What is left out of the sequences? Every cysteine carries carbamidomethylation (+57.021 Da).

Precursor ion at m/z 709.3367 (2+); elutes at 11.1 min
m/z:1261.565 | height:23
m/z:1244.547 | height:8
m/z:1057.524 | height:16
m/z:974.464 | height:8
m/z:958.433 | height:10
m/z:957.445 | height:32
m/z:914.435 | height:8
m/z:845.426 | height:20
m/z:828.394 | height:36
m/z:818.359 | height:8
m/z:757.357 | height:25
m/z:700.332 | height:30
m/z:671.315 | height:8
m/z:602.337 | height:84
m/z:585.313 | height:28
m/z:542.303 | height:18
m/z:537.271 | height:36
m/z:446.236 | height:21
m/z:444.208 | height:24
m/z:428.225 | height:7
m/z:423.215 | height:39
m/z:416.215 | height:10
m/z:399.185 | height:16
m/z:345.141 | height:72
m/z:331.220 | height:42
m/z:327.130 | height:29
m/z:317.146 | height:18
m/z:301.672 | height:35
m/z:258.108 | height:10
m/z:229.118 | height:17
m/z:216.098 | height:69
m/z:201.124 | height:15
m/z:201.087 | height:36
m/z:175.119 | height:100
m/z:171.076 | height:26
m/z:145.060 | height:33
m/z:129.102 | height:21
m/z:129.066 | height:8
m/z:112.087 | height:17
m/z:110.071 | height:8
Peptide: SGAEVEAGDAAERR (almost certain)
Mods: none | Elemental formula: C55H92N20O24 | Calculated mass: 1416.6593 Da | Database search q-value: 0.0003 | From protein: Ribonucleoprotein PTB-binding 1 (RAVER1, Q8IY67) | Neutral mass: 1416.659 Da | Order taken from the database: S1-G2, A7-D9, A10-E12
Peak annotations:
m/z:1261.565 | height:23 | annotation:n/a
m/z:1244.547 | height:8 | annotation:n/a
m/z:1057.524 | height:16 | annotation:n/a
m/z:974.464 | height:8 | annotation:y9
m/z:958.433 | height:10 | annotation:n/a
m/z:957.445 | height:32 | annotation:y9-NH3
m/z:914.435 | height:8 | annotation:n/a
m/z:845.426 | height:20 | annotation:y8
m/z:828.394 | height:36 | annotation:y8-NH3
m/z:818.359 | height:8 | annotation:n/a
m/z:757.357 | height:25 | annotation:y7-NH3
m/z:700.332 | height:30 | annotation:prec-H2O++
m/z:671.315 | height:8 | annotation:n/a
m/z:602.337 | height:84 | annotation:y5
m/z:585.313 | height:28 | annotation:y5-NH3
m/z:542.303 | height:18 | annotation:n/a
m/z:537.271 | height:36 | annotation:y10++
m/z:446.236 | height:21 | annotation:n/a
m/z:444.208 | height:24 | annotation:b5
m/z:428.225 | height:7 | annotation:internal-AAER
m/z:423.215 | height:39 | annotation:y8++
m/z:416.215 | height:10 | annotation:a5
m/z:399.185 | height:16 | annotation:n/a
m/z:345.141 | height:72 | annotation:b4
m/z:331.220 | height:42 | annotation:y2
m/z:327.130 | height:29 | annotation:b4-H2O
m/z:317.146 | height:18 | annotation:a4
m/z:301.672 | height:35 | annotation:n/a
m/z:258.108 | height:10 | annotation:internal-GAE
m/z:229.118 | height:17 | annotation:internal-EV
m/z:216.098 | height:69 | annotation:b3
m/z:201.124 | height:15 | annotation:internal-EV-CO
m/z:201.087 | height:36 | annotation:internal-AE
m/z:175.119 | height:100 | annotation:y1
m/z:171.076 | height:26 | annotation:n/a
m/z:145.060 | height:33 | annotation:b2
m/z:129.102 | height:21 | annotation:n/a
m/z:129.066 | height:8 | annotation:internal-GA
m/z:112.087 | height:17 | annotation:imm R-NH3
m/z:110.071 | height:8 | annotation:n/a

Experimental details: Sample from Homo sapiens. Proteolytic enzyme: trypsin. The spectra come from Q Exactive, and fragmentation was by HCD.